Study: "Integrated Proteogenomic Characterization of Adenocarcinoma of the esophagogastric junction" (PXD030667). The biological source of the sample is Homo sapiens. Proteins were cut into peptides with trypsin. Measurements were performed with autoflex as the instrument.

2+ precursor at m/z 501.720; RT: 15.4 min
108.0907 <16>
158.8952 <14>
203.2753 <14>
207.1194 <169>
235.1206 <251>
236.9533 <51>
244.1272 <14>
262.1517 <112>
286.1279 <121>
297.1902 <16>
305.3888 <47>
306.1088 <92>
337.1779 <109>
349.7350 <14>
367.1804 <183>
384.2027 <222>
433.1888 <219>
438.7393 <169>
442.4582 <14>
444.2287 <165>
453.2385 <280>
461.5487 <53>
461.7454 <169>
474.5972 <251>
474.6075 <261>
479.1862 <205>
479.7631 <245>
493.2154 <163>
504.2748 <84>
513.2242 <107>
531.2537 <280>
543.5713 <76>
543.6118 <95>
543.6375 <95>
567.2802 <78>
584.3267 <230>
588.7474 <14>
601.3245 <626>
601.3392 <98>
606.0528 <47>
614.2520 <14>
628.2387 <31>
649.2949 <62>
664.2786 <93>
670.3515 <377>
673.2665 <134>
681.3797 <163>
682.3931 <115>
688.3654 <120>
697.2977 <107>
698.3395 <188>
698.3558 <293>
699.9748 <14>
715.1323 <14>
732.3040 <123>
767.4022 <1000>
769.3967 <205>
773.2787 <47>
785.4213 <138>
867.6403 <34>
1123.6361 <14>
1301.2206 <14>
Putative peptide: HPS(+79.97)PELSR
Estimated confidence: confident
Modified residues: phosphorylation on S3; Explained intensity: 37%; Bonds covered: 5 of 7; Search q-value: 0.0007; Residues whose order the peaks leave open: E5-L6, S7-R8
Labelled peaks: 262.1517 (y2+), 504.2748 (y4+), 601.3245 (y5+), 433.1888 (y7++), 235.1206 (b2+), 244.1272 (y4-NH3++), 670.3515 (y6-H3PO4+), 767.4022 (y7-H3PO4+), 384.2027 (y7-H3PO4++), 207.1194 (a2+), 493.2154 (p-NH3++)